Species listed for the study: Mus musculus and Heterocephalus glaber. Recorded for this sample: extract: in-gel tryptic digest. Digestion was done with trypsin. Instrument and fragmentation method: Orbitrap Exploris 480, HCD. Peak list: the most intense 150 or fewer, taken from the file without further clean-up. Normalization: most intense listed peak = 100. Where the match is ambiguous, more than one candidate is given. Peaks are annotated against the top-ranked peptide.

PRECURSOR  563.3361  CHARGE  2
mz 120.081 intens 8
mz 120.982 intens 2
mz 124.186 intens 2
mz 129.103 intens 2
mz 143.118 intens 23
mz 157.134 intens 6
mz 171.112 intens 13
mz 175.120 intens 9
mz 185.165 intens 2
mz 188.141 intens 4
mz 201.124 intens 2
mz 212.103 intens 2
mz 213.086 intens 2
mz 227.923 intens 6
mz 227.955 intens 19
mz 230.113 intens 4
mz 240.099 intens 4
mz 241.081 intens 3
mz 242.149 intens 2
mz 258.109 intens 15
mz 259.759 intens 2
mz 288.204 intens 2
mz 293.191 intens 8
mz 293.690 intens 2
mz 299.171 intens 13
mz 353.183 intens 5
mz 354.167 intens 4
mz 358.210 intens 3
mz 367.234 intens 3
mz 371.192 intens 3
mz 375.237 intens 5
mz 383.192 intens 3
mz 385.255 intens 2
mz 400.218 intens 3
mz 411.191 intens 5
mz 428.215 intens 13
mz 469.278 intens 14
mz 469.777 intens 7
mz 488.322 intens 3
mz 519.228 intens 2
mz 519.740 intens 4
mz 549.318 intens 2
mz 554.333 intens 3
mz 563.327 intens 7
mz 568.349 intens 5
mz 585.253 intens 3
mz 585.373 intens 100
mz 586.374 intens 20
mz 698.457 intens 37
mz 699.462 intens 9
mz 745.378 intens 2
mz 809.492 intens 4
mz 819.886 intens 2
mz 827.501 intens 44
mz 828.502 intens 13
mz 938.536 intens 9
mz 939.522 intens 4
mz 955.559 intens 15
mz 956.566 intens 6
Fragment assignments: 175.120 y1 +R, 288.204 y2 +L, 375.237 y3 +S, 488.322 y4 +L, 585.373 y5 +P, 293.191 y5 2+, 698.457 y6 +L, 827.501 y7 +E, 955.559 y8 +Q, 171.112 b2 +GL, 299.171 b3 +Q, 428.215 b4 +E, 358.210 y3-NH3, 568.349 y5-NH3, 809.492 y7-H2O, 938.536 y8-NH3, 469.278 y8-H2O 2+, 411.191 b4-NH3, 143.118 a2, 400.218 a4, 554.333 parent-H2O 2+, 201.124 internal LS, 230.113 internal QE-CO, 240.099 internal QE-H2O, 242.149 internal LQ, 258.109 internal QE, 353.183 internal LQE-H2O, 371.192 internal LQE, 293.690 y5 2+ isotope, 469.777 y8-H2O 2+ isotope, 586.374 y5 isotope, 699.462 y6 isotope, 828.502 y7 isotope, 956.566 y8 isotope
Matches:
* GLQELPLSLR | 99%
PTMs: none; Chemical formula: C50H88N14O15; Calculated mass: 1124.6554 Da; Precursor error: +2.0 ppm; Cleavages seen: 8 of 9; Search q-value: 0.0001; Measured neutral mass: 1124.658 Da